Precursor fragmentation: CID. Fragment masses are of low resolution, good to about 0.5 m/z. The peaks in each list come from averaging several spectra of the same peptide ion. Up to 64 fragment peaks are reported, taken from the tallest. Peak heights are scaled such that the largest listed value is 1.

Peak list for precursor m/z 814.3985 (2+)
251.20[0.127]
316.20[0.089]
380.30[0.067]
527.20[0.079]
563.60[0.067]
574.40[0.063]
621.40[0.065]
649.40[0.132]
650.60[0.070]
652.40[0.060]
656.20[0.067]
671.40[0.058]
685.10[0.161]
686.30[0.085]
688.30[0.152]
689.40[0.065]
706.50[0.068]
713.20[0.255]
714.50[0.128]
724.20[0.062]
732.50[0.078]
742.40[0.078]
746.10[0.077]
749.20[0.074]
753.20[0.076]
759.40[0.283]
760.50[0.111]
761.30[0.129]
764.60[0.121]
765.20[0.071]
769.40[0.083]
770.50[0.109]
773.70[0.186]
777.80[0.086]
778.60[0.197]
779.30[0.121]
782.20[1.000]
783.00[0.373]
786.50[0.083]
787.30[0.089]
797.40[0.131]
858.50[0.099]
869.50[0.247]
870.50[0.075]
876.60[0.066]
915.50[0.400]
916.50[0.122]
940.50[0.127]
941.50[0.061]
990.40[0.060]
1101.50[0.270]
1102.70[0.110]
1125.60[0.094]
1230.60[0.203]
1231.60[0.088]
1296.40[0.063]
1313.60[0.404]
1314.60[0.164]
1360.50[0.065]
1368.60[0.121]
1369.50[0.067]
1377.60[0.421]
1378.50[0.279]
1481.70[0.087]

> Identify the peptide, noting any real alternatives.
  HIM(ox)EWGVANANELK	almost certain, 99%

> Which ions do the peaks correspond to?
1377.60 y12, 915.50 y9, 759.40 y7, 1378.50 y12 13C, 1101.50 y10, 713.20 b5, 869.50 b7, 1230.60 y11, 688.30 y6, 251.20 b2, 940.50 b8, 916.50 y9 13C, 1368.60 b12, 760.50 y7 13C, 1102.70 y10 13C, 770.50 b6, 858.50 y8, 1125.60 b10, 1231.60 y11 13C, 1481.70 b13, 527.20 b4, 746.10 y13^2, 870.50 b7 13C, 1369.50 b12 13C, 1360.50 y12-NH3, 574.40 y5, 941.50 b8 13C, 671.40 y6-NH3

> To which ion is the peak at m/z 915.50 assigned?
Peak at m/z 915.50, assigned y9: the last 9 residues (GVANANELK), charge 1+.

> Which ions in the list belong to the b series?
b2, b4, b5, b6, b7, b8, b10, b12 and b13.